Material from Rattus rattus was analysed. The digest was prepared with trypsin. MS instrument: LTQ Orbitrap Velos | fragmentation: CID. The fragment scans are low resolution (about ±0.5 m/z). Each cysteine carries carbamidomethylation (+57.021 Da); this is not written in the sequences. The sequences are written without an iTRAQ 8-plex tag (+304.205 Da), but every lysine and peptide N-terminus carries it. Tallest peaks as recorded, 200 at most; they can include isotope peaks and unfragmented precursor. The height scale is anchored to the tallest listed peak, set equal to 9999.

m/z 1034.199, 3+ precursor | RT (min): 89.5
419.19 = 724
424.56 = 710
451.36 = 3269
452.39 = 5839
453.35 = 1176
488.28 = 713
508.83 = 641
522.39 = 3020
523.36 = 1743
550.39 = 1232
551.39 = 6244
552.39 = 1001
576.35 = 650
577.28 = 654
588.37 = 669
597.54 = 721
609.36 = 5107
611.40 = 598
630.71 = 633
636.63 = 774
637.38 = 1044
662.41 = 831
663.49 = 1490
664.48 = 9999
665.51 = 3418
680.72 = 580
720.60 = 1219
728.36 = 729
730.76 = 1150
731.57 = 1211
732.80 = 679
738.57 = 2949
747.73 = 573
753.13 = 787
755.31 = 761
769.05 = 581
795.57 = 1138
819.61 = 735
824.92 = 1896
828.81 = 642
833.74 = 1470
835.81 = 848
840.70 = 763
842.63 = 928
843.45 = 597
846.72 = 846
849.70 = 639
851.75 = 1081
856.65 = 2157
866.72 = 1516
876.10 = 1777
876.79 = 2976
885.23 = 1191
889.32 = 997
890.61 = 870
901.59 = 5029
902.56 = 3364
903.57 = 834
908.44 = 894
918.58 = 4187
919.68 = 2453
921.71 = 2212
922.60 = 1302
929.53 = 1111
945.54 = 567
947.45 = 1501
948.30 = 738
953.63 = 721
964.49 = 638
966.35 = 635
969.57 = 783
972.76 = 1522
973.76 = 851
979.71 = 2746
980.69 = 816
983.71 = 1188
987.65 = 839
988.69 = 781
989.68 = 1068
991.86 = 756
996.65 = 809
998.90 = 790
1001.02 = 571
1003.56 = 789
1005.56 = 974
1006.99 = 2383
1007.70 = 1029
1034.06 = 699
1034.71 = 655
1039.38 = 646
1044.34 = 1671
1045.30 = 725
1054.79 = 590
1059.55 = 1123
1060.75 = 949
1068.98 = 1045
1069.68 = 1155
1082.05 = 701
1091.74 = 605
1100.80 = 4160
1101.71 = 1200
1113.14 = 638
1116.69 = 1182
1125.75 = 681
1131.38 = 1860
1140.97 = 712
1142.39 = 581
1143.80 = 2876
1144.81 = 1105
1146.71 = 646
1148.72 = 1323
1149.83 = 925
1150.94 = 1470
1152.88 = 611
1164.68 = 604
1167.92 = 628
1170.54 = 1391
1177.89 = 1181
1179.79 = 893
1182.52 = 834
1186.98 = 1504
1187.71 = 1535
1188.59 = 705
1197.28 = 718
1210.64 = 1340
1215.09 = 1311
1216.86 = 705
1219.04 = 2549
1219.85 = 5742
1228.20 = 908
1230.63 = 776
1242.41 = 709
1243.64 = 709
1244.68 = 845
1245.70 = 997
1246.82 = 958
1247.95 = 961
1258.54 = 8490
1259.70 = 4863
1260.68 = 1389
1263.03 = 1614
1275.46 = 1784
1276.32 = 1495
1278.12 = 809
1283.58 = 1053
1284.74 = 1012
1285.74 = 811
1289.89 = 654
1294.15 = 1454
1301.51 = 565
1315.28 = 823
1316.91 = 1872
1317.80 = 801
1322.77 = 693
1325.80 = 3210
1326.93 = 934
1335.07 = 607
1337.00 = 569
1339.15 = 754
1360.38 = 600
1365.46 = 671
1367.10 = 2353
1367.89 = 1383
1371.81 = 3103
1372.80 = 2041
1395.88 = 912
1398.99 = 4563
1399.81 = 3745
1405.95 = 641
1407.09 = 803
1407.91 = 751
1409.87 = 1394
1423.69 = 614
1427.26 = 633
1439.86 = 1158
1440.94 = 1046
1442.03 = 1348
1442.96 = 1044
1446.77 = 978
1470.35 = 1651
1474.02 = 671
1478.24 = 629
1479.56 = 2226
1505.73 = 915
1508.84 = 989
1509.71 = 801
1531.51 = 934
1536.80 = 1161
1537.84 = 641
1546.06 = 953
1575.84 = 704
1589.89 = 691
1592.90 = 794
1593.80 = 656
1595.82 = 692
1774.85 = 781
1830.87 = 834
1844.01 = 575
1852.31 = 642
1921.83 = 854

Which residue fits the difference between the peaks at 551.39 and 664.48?
The residue matching the gap of 113.09 is leucine or isoleucine (L/I), residue mass 113.08.

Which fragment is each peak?
451.36 y1 +K, 522.39 y2 +A, 609.36 y3 +S, 738.57 y4 +E, 901.59 y5 +Y, 1143.80 y7 +EL, 1258.54 y8 +D, 1371.81 y9 +I, 1508.84 y10 +H, 1595.82 y11 +S, 1844.01 y13 +FT, 1113.14 y16++ +FM[Oxidation]S, 1219.04 y18++ +PD, 452.39 b1 +F, 551.39 b2 +V, 664.48 b3 +I, 1592.90 b11, 979.71 b14++ +HID, 1044.34 b15++ +E, 1100.80 b16++ +L, 996.65 y6-H2O, 1125.75 y7-H2O, 856.65 b12-H2O++, 1170.54 y17++ or b7, 453.35 b1 isotope, 552.39 b2 isotope, 665.51 b3 isotope, 902.56 y5 isotope, 1144.81 y7 isotope, 1259.70 y8 isotope, 1372.80 y9 isotope, 1509.71 y10 isotope, 1593.80 b11 isotope

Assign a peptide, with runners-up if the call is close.
FVIPDFM[Oxidation]SFTSHIDELYESAK
Confidence: 0.99

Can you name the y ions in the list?
y1, y2, y3, y4, y5, y7, y8, y9, y10, y11, y13, y16 and y18.

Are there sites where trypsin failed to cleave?
No missed sites.

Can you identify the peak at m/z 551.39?
The ion observed at m/z 551.39 is b2. It represents the first 2 residues (FV), charge 1+.

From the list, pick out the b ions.
b1, b2, b3, b11, b14, b15 and b16.